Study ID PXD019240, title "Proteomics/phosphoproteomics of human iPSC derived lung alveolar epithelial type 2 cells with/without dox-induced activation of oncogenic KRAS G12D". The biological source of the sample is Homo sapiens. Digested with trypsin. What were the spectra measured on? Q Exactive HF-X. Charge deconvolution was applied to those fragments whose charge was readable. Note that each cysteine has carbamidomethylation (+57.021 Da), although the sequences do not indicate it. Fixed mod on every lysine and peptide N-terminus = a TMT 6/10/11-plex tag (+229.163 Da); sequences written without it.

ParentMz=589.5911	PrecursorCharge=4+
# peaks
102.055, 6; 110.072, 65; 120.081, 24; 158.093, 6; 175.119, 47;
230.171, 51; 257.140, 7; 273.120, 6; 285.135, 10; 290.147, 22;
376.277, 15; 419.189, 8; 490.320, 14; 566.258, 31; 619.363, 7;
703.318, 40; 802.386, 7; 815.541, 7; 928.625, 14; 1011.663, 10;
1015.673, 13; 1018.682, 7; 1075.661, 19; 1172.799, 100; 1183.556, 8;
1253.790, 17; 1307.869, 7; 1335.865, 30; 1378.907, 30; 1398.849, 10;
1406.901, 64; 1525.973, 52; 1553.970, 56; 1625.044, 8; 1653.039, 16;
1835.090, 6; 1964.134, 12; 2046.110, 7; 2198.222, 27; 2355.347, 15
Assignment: KLKDYAFVHFEDR
Estimated confidence: confident
Modifications: only the fixed ones
Chemical formula: C102[13C]12H174N23[15N]3O27
Share of listed intensity explained: 79%
Bond coverage: 9 of 12
Protein: Heterogeneous nuclear ribonucleoprotein R (HNRNPR, O43390)
Neutral mass: 2354.335 Da
What each peak is:
mz,ion
102.055,imm. E
110.072,imm. H
120.081,imm. F
158.093,y1-NH3
175.119,y1
230.171,cleaved tag
257.140,internal HF-CO
273.120,y2-NH3
285.135,internal HF
290.147,y2
419.189,y3
566.258,y4
703.318,y5
802.386,y6
1172.799,b4
1183.556,y9
1307.869,a5
1335.865,b5
1378.907,a6
1406.901,b6
1525.973,a7
1553.970,b7
1625.044,a8
1653.039,b8
2355.347,prec